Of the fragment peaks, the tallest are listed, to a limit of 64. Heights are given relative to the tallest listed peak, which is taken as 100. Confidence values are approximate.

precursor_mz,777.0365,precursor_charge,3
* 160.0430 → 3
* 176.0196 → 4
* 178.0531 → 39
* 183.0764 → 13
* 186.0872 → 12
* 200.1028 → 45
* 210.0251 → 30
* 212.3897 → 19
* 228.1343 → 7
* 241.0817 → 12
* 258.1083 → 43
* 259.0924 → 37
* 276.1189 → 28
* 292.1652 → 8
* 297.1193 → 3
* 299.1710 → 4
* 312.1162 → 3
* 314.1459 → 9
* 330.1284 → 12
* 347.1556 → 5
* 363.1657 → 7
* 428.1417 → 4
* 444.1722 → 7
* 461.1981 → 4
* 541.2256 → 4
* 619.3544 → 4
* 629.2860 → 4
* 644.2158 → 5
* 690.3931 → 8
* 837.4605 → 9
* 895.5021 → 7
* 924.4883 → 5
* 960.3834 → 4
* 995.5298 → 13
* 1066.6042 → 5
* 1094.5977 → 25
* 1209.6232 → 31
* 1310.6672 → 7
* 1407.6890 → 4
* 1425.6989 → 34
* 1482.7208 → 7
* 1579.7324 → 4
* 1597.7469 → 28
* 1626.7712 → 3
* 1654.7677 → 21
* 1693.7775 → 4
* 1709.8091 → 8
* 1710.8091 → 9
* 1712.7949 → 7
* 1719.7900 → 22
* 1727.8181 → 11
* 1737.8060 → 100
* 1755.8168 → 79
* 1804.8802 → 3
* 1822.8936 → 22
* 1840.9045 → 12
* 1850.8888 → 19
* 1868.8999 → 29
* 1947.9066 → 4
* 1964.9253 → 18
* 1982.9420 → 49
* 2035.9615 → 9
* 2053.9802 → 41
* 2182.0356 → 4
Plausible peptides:
  AQYKKAFSAVDTDGN(deam)GTINAQE (98%)
Modifications: deamidation on N15
Error: +0.3 ppm
Bonds covered: 19 of 21
Protein: Calmodulin-like protein 5 (CALML5, Q9NZT1)
Residues: 11-32
Measured neutral mass: 2328.088 Da
Residues whose order the peaks leave open: A1-Q2
Ions assigned: 183.0764 b2-NH3 | 186.0872 NA internal | 200.1028 b2 | 228.1343 IN internal | 258.1083 y2-H2O | 259.0924 y2-NH3 | 276.1189 y2 | 292.1652 YK internal | 299.1710 INA internal | 314.1459 NAQ internal | 330.1284 y3-NH3 | 347.1556 y3 | 363.1657 b3 | 444.1722 y4-NH3 | 461.1981 y4 | 619.3544 b5 | 690.3931 b6 | 837.4605 b7 | 924.4883 b8 | 995.5298 b9 | 1066.6042 a10 | 1094.5977 b10 | 1209.6232 b11 | 1310.6672 b12 | 1407.6890 b13-H2O | 1425.6989 b13 | 1482.7208 b14 | 1579.7324 b15-H2O | 1597.7469 b15 | 1626.7712 a16 | 1654.7677 b16 | 1727.8181 a17 | 1737.8060 b17-H2O | 1755.8168 b17 | 1840.9045 a18 | 1850.8888 b18-H2O | 1868.8999 b18 | 1964.9253 b19-H2O | 1982.9420 b19 | 2035.9615 b20-H2O | 2053.9802 b20 | 2182.0356 b21

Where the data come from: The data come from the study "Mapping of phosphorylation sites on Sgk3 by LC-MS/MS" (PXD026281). The sample was prepared from Homo sapiens. Experimental condition: strain: Sf9 insect cells (expression host); material: purified recombinant Sgk3 protein; extract: GluC digest. Enzymatic digestion was performed using Glu-C. Acquired on Q Exactive. Note that fragments of known charge are reported as if singly charged.